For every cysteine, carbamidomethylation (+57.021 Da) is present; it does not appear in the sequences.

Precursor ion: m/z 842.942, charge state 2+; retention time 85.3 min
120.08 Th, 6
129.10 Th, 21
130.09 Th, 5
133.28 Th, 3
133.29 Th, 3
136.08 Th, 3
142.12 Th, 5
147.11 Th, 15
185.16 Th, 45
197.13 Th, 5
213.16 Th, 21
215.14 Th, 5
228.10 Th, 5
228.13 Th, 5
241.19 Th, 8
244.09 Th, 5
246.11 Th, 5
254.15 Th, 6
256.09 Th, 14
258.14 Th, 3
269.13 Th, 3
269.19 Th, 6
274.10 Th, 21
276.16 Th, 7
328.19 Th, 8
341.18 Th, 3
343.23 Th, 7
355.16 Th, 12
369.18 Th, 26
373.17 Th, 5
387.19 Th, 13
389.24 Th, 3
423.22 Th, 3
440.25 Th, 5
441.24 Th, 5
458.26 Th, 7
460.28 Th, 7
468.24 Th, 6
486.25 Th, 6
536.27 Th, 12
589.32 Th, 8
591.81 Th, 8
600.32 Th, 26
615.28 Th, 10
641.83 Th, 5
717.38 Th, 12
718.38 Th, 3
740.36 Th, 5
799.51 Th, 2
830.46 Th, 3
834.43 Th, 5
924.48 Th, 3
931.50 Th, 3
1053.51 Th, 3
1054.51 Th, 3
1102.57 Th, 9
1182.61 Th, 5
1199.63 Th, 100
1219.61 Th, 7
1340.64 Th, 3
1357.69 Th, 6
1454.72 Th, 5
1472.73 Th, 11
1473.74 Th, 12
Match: IVDGTPGNTIQEALEK
Probability correct: 99%
Matched intensity: 69%
Source protein: 5'-nucleotidase (NEMVEDRAFT_v1g243427, A7S7S9)
Location: 83-98
Organism: Nematostella vectensis
Precursor neutral mass: 1683.869 Da
Order not shown by the fragments: I1-V2, G4-T5, G7-N8
Peaks accounted for:
- 129.10: y1-H2O
- 130.09: y1-NH3
- 147.11: y1
- 185.16: a2
- 197.13: internal TI-H2O
- 213.16: b2
- 215.14: internal TI
- 256.09: internal DGT-H2O
- 258.14: y2-H2O
- 269.13: internal PGN
- 274.10: internal DGT
- 276.16: y2
- 328.19: b3
- 373.17: internal VDGT
- 389.24: y3
- 458.26: a5
- 460.28: y4
- 468.24: b5-H2O
- 486.25: b5
- 589.32: y5
- 591.81: y11-NH3²⁺
- 600.32: y11²⁺
- 641.83: y12-H2O²⁺
- 717.38: y6
- 830.46: y7
- 834.43: precursor-NH3²⁺
- 931.50: y8
- 1102.57: y10
- 1199.63: y11
- 1357.69: y13
- 1454.72: y14-H2O
- 1472.73: y14
- 1473.74: y14 iso1

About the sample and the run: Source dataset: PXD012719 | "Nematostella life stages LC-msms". Species: Nematostella vectensis. The peptides come from proteins digested with trypsin. Acquired on Q Exactive with HCD.